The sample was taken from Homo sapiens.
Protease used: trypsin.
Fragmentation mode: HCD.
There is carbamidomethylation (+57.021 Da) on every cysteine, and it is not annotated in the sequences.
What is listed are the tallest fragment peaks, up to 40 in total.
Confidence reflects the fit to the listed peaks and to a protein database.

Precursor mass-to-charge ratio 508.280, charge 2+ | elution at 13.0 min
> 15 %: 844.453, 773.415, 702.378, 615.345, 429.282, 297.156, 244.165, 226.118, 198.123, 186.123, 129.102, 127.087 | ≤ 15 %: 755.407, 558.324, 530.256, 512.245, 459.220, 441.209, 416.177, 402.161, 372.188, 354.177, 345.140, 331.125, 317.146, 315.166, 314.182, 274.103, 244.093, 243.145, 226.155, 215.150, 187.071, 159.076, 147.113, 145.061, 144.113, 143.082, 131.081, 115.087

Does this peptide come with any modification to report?
Yes, carbamylation on the N-terminus.

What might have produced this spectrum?
- (+43.01)-KAASGEGKPK (prob. 0.99)

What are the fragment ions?
y1-H2O+ at 129.102, b2-NH3+ at 226.118, internal-GK at 186.123, y8+ at 773.415, y7+ at 702.378, y2+ at 244.165, y6+ at 615.345, b3-NH3+ at 297.156, y4+ at 429.282, y9+ at 844.453, a2+ at 215.150, a1+ at 144.113, y2-H2O+ at 226.155, y1+ at 147.113, b2+ at 243.145, internal-SGEG at 331.125, internal-AS at 159.076, internal-AA-CO at 115.087, b5-NH3+ at 441.209, y8-H2O+ at 755.407, internal-EGK at 315.166, internal-SGE at 274.103, internal-GEGK at 372.188, internal-AA at 143.082, internal-ASGE at 345.140, b3+ at 314.182, internal-AS-CO at 131.081, y5+ at 558.324, internal-GE at 187.071, internal-SG at 145.061, internal-GEG at 244.093

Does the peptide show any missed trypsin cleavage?
Yes, 1: after K1.

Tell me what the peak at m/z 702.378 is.
The ion y7+ accounts for m/z 702.378: the last 7 residues (SGEGKPK), charge 1+.